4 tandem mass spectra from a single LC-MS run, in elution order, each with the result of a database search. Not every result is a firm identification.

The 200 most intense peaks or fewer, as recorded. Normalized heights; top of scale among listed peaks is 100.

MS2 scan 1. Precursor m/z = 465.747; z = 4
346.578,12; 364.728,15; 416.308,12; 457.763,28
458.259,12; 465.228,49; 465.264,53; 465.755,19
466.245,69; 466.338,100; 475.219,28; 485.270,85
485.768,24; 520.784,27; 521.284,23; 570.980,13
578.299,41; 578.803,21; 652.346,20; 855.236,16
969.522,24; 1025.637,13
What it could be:
#1 YEVTVIDAPGHRDFIK [about even, 60%]
Ion assignments: 485.270 is y8²⁺, 578.299 is y10²⁺, 475.219 is b4-H2O, 520.784 is y9²⁺, 969.522 is y8, 485.768 is y8²⁺+i, 521.284 is y9²⁺+i, 578.803 is y10²⁺+i

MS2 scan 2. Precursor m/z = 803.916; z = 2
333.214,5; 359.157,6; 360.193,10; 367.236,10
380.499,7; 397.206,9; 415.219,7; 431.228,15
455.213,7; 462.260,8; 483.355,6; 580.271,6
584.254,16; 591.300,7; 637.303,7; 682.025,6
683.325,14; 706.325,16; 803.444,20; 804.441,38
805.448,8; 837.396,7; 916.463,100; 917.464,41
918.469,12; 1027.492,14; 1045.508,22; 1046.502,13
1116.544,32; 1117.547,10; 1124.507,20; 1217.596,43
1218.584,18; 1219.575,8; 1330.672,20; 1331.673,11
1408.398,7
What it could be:
#1 LYLTAEPLDEEVSK [almost certain, 99%]
PTMs: none
Formula: C72H115N15O26
Calculated monoisotopic mass: 1605.8138 Da
Ion assignments: 916.463 is y8, 1217.596 is y11, 917.464 is y8+i, 1116.544 is y10, 1045.508 is y9, 1330.672 is y12, 584.254 is int(PLDEE), 706.325 is y6, 683.325 is int(PLDEEV), 1027.492 is y9-H2O, 918.469 is y8+2i, 1331.673 is y12+i, 1117.547 is y10+i, 462.260 is y4, 591.300 is y5, 455.213 is int(EPLD), 415.219 is int(LTAE), 333.214 is y3

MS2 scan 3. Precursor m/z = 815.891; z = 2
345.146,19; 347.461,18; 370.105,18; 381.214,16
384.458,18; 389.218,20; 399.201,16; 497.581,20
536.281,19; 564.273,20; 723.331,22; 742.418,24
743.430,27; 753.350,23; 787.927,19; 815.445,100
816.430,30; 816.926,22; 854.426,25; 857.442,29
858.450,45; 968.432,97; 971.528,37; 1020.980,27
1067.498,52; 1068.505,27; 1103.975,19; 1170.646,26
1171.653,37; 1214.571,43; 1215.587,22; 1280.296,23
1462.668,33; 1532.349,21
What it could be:
#1 APTFFVSQEDQSFK [highly likely, 90%]
PTMs: none
Formula: C75H107N17O24
Calculated monoisotopic mass: 1629.7675 Da
Ion assignments: 968.432 is y8, 1067.498 is y9, 1214.571 is y10, 1462.668 is y12, 1068.505 is y9+i, 753.350 is y6, 723.331 is y12-NH3²⁺, 564.273 is b5, 381.214 is y3, 399.201 is b4-H2O

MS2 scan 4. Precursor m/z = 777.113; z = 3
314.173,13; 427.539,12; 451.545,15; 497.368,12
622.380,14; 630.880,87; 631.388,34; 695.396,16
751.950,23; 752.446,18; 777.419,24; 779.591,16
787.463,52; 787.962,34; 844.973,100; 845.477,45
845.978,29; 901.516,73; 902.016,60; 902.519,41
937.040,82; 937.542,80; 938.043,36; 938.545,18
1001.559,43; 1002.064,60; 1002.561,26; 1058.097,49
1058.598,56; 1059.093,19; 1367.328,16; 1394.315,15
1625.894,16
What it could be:
#1 TLLEAIDAIEPPVRPSNKPLR [highly likely, 90%]
PTMs: none
Formula: C104H177N29O31
Calculated monoisotopic mass: 2328.3165 Da
Ion assignments: 844.973 is y15²⁺, 630.880 is y11²⁺, 937.040 is y17²⁺, 937.542 is y17²⁺+i, 901.516 is y16²⁺, 902.016 is y16²⁺+i, 1002.064 is y18²⁺+i, 1058.598 is y19²⁺+i, 787.463 is y14²⁺, 1058.097 is y19²⁺, 845.477 is y15²⁺+i, 1001.559 is y18²⁺, 902.519 is y16²⁺+2i, 938.043 is y17²⁺+2i, 787.962 is y14²⁺+i, 631.388 is y11²⁺+i, 845.978 is y15²⁺+2i, 1002.561 is y18²⁺+2i, 751.950 is y13²⁺, 1059.093 is y19²⁺+2i, 752.446 is y13²⁺+i, 938.545 is y17²⁺+3i, 695.396 is y12²⁺, 314.173 is int(LEA)

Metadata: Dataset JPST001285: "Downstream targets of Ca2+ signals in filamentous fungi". Recorded for this sample: organism: Aspergillus nidulans. The digestion used trypsin. Instrument used: Q Exactive. Fragmentation used: HCD.